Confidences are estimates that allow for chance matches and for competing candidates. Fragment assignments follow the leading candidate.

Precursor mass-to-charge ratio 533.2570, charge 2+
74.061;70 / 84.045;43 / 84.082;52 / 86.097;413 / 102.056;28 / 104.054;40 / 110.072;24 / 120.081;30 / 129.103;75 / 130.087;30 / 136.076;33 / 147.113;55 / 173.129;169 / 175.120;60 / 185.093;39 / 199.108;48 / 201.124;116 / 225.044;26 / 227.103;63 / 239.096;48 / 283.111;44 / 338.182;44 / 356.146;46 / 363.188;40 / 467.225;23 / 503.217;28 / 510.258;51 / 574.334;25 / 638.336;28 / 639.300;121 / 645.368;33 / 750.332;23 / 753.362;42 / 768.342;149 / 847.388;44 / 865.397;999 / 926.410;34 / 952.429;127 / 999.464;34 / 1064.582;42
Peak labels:
ion	m/z
imm E-H2O	84.045
imm K-NH3	84.082
imm L/I	86.097
imm E	102.056
imm F	120.081
y1-H2O	129.103
y1-NH3	130.087
y1	147.113
a2	173.129
int. SP	185.093
int. PE-CO	199.108
b2	201.124
int. PE	227.103
int. PEE	356.146
y3	363.188
int. PEEF	503.217
y4	510.258
y5	639.300
y6-H2O	750.332
y6	768.342
y7-H2O	847.388
y7	865.397
y8	952.429
Peptide: ISPEEFSEK (confident)
PTMs: none
Precursor error: -3.0 ppm
Cleavages seen: 7 of 8
Protein: DNA (cytosine-5-)-methyltransferase (HWQ14_02125, A0A7H8U9X6)
Protein positions: 58-66
Taxon: Enterobacter cloacae
Residues whose order the peaks leave open: S7-E8

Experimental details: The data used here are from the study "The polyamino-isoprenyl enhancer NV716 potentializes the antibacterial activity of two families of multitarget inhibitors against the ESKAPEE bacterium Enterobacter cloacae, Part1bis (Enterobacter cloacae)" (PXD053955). Derived from Enterobacter cloacae. The sample: strain: ATCC 23355; material: cell lysate; extract: streptavidin enrichment of click-labelled proteins. The digestion used trypsin. The experiment used Q Exactive Plus as its mass spectrometer. Peaks come from MaxQuant's processed lists, in which most multiply charged fragments are given as 1+.